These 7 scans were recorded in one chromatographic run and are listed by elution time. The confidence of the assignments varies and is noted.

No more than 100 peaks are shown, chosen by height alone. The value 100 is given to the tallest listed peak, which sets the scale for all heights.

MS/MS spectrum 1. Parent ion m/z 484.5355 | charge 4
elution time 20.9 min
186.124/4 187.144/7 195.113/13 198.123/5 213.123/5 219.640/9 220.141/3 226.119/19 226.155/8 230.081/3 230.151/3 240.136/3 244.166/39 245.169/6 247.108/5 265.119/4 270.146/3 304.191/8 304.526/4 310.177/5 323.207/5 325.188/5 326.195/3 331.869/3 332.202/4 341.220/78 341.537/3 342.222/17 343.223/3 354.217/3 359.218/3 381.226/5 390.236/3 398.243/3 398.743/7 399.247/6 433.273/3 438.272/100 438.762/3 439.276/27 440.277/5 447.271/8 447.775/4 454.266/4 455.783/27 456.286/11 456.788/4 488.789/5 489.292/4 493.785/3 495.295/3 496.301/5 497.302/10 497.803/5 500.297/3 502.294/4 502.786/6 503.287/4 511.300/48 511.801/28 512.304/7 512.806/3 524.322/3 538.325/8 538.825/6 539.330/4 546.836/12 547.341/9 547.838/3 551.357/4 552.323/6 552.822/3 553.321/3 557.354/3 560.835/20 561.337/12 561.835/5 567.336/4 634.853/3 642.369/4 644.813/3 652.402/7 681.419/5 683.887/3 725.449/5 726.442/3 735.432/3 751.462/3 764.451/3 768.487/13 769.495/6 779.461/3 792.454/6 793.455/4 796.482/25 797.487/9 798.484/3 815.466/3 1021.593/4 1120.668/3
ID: TKGRPK(+57.02)APQVYTIPPPK
P(correct): 50%
Could also be: (+57.02)-TKGRPKAPQVYTIPPPK [10%]; TK(+57.02)GRPKAPQVYTIPPPK [10%]
Peak assignments (best match): 438.272: y(4), 341.220: y(3), 511.300: b(9)^2+, 244.166: y(2), 511.801: b(9)^2+ isotope, 439.276: int(RPK(+57.02)), 796.482: b(7), 560.835: b(10)^2+, 226.119: int(PQ), 342.222: y(3) isotope, 768.487: a(7), 195.113: int(PP), 561.337: b(10)^2+ isotope, 797.487: b(7) isotope, 219.640: y(4)^2+, 447.271: b(8)^2+, 226.155: y(2)-18, 398.743: b(7)^2+, 512.304: b(9)^2+ 2nd isotope, 652.402: y(6), 502.786: b(9)-17^2+, 399.247: b(7)^2+ isotope, 769.495: a(7) isotope, 245.169: y(2) isotope, 552.323: b(10)-17^2+, 496.301: int(GRPK(+57.02)), 325.188: int(PQV), 561.835: b(10)^2+ 2nd isotope, 198.123: int(PQ-28), 323.207: y(3)-18, 725.449: b(6), 247.108: int(YT-18), 213.123: b(2)-17, 440.277: int(RPK(+57.02)) isotope, 503.287: b(9)-17^2+ isotope, 642.369: b(11)^2+, 1021.593: b(9), 447.775: b(8)^2+ isotope, 502.294: b(9)-18^2+, 186.124: int(KG), 265.119: int(YT), 551.357: y(5), 779.461: b(7)-17, 552.822: b(10)-17^2+ isotope, 683.887: b(12)-18^2+, 438.762: b(8)-17^2+, 343.223: y(3) 2nd isotope, 354.217: b(6)-18^2+, 390.236: b(7)-17^2+, 815.466: y(7), 798.484: b(7) 2nd isotope, 553.321: b(10)-17^2+ 2nd isotope, 220.141: y(4)^2+ isotope, 512.806: b(9)^2+ 3rd isotope, 230.151: b(2), 1120.668: b(10), 270.146: b(3)-17

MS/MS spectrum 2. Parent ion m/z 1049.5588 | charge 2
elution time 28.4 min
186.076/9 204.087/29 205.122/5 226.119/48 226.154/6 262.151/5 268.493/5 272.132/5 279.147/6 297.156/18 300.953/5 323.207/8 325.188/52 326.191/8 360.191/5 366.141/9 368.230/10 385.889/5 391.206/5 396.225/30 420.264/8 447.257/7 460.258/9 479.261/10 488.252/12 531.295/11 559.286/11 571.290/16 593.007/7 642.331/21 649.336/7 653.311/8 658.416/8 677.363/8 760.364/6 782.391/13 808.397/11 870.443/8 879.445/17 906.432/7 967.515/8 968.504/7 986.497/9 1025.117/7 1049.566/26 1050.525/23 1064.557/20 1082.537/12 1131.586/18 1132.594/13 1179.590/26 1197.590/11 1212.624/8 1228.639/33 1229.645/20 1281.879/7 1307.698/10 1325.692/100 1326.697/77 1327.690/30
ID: APQVYTIPPPKEQMAK(+57.02)DK
P(correct): 55%
Could also be: APQVYTIPPPKEQMAKD(+57.02)K [15%]
Peak assignments (best match): 1325.692: y(11), 1326.697: y(11) isotope, 325.188: int(PQV), 226.119: int(PQ), 1228.639: y(10), 1327.690: y(11) 2nd isotope, 396.225: b(4), 642.331: b(6)-18, 1229.645: y(10) isotope, 297.156: b(3), 1131.586: y(9), 1132.594: y(9) isotope, 488.252: int(PQVY), 531.295: a(5), 559.286: b(5), 368.230: a(4), 677.363: int(PPPKEQ), 420.264: int(PPPK), 326.191: int(PQV) isotope, 323.207: int(PPK), 649.336: y(5), 447.257: y(3), 906.432: y(7), 760.364: y(6)-17, 279.147: b(3)-18, 226.154: int(PK)

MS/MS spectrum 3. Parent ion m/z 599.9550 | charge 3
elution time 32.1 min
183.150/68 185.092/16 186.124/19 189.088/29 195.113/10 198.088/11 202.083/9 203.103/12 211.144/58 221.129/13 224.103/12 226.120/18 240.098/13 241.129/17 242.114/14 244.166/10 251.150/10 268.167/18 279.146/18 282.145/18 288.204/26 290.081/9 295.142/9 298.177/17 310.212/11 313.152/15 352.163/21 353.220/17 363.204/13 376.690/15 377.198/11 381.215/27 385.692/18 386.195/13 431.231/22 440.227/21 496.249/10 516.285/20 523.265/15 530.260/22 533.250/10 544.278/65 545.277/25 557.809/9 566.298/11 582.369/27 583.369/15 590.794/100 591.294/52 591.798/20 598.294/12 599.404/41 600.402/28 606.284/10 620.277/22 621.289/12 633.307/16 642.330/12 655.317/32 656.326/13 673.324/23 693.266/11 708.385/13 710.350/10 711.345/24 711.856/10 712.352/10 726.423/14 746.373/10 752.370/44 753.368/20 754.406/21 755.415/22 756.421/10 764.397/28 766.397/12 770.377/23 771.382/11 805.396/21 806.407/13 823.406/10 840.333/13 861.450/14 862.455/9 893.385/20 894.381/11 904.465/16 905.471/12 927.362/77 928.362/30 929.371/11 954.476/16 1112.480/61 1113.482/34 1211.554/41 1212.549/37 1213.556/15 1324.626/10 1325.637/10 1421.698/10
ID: TSTSPIVK(+58.01)SFNRNEC(+57.02)
P(correct): 35%
Could also be: none
Peak assignments: 1112.480: y(8), 1211.554: y(9), 1212.549: y(9) isotope, 1113.482: y(8) isotope, 189.088: b(2), 711.345: y(11)^2+, 805.396: y(13)^2+, 1213.556: y(9) 2nd isotope, 606.284: y(9)^2+, 1421.698: y(11), 1325.637: y(10) isotope, 1324.626: y(10), 290.081: y(2)-18

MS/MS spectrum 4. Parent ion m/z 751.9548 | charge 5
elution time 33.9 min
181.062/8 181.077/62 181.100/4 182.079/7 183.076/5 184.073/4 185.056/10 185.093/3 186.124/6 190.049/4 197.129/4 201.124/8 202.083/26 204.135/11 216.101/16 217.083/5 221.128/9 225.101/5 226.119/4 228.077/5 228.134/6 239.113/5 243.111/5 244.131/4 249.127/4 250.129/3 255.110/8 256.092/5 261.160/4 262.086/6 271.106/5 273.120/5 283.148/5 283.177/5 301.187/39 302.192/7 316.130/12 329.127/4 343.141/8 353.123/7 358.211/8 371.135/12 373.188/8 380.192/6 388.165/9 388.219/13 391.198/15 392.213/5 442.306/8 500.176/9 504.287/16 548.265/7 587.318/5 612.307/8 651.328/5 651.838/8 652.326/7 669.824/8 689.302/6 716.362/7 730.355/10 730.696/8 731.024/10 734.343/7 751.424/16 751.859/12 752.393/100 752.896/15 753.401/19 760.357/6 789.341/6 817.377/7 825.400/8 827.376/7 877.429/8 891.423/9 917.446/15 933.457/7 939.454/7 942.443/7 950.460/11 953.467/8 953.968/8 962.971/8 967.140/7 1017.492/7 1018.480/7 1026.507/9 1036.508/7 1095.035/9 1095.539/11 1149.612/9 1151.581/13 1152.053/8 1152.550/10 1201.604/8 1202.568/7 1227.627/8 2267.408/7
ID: SNWEAGNTFTC(+57.02)SVLHEGLHNHHTEK(+57.02)SLSHSPGK
P(correct): 30%
Could also be: SNWEAGNTFTC(+57.02)SVLHEGLHNHHTE(+57.02)KSLSHSPGK [5%]
Peak assignments (best match): 301.187: y(3), 202.083: b(2), 1151.581: y(20)^2+, 388.219: y(4), 371.135: b(3)-17, 1095.539: y(19)^2+ isotope, 204.135: y(2), 730.355: y(19)^3+, 185.056: b(2)-17, 731.024: y(19)^3+ 2nd isotope, 1095.035: y(19)^2+, 500.176: b(4)-17, 1026.507: y(18)^2+, 388.165: b(3), 612.307: y(6), 730.696: y(19)^3+ isotope, 953.467: y(17)-17^2+, 255.110: int(GNT-18), 953.968: y(17)-17^2+ isotope, 1227.627: y(11), 1017.492: y(18)-18^2+, 933.457: y(16)^2+, 302.192: y(3) isotope, 186.124: y(2)-18, 380.192: int(LHE), 243.111: int(AGN), 283.177: y(3)-18, 273.120: int(GNT), 184.073: b(2)-18

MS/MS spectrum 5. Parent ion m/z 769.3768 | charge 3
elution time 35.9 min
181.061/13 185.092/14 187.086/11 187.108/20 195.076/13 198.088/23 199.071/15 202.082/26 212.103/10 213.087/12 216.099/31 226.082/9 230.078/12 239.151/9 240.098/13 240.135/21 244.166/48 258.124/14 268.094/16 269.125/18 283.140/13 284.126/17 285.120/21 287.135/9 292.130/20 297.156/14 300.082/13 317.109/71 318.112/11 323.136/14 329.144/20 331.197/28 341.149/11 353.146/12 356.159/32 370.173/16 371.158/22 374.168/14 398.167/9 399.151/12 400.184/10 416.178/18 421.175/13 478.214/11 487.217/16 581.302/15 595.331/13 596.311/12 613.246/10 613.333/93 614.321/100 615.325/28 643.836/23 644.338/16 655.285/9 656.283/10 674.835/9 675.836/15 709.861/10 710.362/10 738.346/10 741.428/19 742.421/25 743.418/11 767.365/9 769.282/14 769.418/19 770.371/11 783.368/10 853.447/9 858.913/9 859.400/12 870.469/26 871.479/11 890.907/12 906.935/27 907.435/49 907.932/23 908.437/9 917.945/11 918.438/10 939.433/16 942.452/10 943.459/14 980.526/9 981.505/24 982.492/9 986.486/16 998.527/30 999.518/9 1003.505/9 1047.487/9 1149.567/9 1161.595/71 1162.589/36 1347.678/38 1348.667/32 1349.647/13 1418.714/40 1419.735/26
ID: ASQSVSNDVAWYQQ(+0.98)KPGQSPK
P(correct): 60%
Could also be: ASQSVSNDVAWYQQKPGQ(+0.98)SPK [40%]
Peak assignments (best match): 613.333: y(6), 1161.595: y(10), 317.109: int(SND), 244.166: y(2), 1418.714: y(12), 1347.678: y(11), 1162.589: y(10) isotope, 356.159: b(4)-18, 998.527: y(9), 331.197: y(3), 870.469: y(8), 981.505: y(9)-17, 329.144: int(NDV), 741.428: y(7), 416.178: int(VSND), 269.125: b(3)-18, 370.173: int(PGQS), 581.302: y(10)^2+, 374.168: b(4), 595.331: y(6)-18, 421.175: int(YQQ(+0.98)), 283.140: int(PGQ), 596.311: y(6)-17, 318.112: int(SND) isotope, 478.214: int(WYQ), 871.479: y(8) isotope, 710.362: y(12)^2+ isotope, 709.861: y(12)^2+, 400.184: int(NDVA), 853.447: y(8)-17, 287.135: b(3), 980.526: y(9)-18

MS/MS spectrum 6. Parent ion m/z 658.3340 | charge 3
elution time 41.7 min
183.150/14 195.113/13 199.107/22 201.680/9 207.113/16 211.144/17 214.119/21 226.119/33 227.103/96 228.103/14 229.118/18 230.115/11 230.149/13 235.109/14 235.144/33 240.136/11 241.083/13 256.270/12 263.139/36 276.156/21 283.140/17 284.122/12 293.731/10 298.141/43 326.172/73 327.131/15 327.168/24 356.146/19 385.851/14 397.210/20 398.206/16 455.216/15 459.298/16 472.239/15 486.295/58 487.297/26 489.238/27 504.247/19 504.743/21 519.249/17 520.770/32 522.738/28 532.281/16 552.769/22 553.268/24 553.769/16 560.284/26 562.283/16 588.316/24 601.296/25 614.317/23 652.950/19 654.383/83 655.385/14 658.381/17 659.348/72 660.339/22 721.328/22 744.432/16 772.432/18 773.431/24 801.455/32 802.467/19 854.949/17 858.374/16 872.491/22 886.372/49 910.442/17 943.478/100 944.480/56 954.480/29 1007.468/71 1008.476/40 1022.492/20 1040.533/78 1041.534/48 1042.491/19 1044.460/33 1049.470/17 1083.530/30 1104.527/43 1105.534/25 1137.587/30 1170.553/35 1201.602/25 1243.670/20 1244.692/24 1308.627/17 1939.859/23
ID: APQ(+0.98)VYVLPPPEEEM(+15.99)TKK
P(correct): 55%
Could also be: none
Peak assignments: 943.478: y(8)-64, 1040.533: y(9)-64, 1007.468: y(8), 944.480: y(8)-64 isotope, 1041.534: y(9)-64 isotope, 1104.527: y(9), 298.141: b(3), 1008.476: y(8) isotope, 520.770: y(9)-64^2+, 1137.587: y(10)-64, 1105.534: y(9) isotope, 601.296: y(10)^2+, 553.268: y(9)^2+ isotope, 552.769: y(9)^2+, 397.210: b(4), 504.247: y(8)^2+, 772.432: b(7), 744.432: a(7), 553.769: y(9)^2+ 2nd isotope, 459.298: y(4)-64, 472.239: y(8)-64^2+

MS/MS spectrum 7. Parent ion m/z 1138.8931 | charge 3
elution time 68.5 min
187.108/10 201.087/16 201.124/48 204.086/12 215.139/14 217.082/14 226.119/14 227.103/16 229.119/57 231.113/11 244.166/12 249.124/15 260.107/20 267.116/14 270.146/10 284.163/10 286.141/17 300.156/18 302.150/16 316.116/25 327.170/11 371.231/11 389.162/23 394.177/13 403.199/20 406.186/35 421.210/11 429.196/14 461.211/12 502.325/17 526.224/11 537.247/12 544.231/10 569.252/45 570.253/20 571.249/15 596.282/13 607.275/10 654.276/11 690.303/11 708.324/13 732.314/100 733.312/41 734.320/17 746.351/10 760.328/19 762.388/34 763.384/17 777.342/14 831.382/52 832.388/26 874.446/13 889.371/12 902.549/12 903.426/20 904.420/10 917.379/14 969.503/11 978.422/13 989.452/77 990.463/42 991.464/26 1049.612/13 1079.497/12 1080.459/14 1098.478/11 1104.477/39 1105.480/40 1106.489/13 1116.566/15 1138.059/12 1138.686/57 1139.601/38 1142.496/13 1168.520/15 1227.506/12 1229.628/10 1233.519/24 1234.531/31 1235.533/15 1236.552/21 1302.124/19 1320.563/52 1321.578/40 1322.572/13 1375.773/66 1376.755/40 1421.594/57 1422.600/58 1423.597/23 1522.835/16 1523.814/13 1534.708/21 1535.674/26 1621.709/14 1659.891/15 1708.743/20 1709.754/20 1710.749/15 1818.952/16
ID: VEAEDLGVYYC(+57.02)FQGSHFPYTFGGGTKLEIK via the M+2 peak
P(correct): 60%
Could also be: none
Peak assignments: 229.119: b(2), 201.124: a(2), 300.156: b(3), 502.325: y(4), 429.196: b(4), 1049.612: y(10), 902.549: y(9), 371.231: y(3)-18, 526.224: b(5)-18, 544.231: b(5)

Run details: Digestion enzyme: trypsin. MS instrument: Q Exactive | fragmentation: HCD.